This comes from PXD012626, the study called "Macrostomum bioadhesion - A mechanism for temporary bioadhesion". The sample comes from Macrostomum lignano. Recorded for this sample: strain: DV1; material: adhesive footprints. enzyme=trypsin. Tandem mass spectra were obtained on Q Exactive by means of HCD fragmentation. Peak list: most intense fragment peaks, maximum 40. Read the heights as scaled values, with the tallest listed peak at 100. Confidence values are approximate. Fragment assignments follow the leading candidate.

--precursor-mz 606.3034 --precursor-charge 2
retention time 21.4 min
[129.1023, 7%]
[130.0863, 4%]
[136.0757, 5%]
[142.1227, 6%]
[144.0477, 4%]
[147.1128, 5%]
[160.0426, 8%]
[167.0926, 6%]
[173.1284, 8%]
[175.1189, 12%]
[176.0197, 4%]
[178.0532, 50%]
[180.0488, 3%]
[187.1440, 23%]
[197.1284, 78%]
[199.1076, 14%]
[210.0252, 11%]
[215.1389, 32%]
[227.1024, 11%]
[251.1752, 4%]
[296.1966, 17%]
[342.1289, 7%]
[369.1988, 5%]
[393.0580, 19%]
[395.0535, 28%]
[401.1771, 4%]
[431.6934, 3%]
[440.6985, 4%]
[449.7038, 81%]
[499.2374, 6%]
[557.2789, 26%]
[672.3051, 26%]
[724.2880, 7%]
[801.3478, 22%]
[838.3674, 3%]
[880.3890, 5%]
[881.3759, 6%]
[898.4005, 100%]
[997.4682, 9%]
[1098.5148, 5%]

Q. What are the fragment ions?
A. 175.1189: y1 +R, 369.1988: y2 +H(cam), 557.2789: y4 +ST, 672.3051: y5 +D, 801.3478: y6 +E, 401.1771: y6(2+), 898.4005: y7 +P, 449.7038: y7(2+), 997.4682: y8 +V, 499.2374: y8(2+), 1098.5148: y9 +T, 215.1389: b2 +IT, 880.3890: y7-H2O, 881.3759: y7-NH3, 440.6985: y7-H2O(2+), 197.1284: b2-H2O, 296.1966: b3-H2O, 187.1440: a2, 199.1076: int. PE-CO, 227.1024: int. PE, 342.1289: int. PED, 724.2880: int. PEDSTH(cam)

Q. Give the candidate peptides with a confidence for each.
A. ITVPEDSTH(cam)R
ID confidence: 0.90

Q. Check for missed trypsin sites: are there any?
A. No missed cleavages.

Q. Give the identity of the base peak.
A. The signal at m/z 898.4005 corresponds to y7, namely the last 7 residues (PEDSTHR), charge 1+.

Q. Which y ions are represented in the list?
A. y1, y2, y4, y5, y6, y7, y8 and y9.